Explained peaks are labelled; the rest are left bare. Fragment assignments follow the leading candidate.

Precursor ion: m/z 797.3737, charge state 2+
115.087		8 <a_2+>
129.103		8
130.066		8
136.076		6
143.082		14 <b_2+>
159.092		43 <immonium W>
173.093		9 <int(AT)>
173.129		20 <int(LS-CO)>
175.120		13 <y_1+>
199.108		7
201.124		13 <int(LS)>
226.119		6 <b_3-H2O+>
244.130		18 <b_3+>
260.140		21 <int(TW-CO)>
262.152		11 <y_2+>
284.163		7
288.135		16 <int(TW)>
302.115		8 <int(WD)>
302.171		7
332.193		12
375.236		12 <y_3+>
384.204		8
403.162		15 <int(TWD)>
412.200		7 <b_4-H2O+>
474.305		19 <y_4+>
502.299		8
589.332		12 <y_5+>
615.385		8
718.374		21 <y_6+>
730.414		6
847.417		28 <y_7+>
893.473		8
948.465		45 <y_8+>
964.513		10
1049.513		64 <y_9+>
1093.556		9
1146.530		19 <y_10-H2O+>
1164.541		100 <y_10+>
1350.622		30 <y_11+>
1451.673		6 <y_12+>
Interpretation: AATWDTTEEDVLSR
Probability: 99%
Mods: none | Elemental formula: C67H104N18O27 | Mass error: +0.6 ppm | Cleavages seen: 12 of 13 | From protein: Ketoacyl reductase (actIII1, A0ABY3YSU2) | Location: 205-218 | Organism: Streptomyces rimosus | Termini: one end was not made by the enzyme

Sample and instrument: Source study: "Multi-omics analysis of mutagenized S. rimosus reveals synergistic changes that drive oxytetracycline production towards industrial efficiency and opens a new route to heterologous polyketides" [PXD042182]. Taxonomy: Streptomyces rimosus subsp. rimosus. The sample: material: cells. The sample was digested using trypsin. Instrument of acquisition: Q Exactive HF. Multiply charged fragments may be listed at their singly charged m/z, since the data were charge-deconvoluted.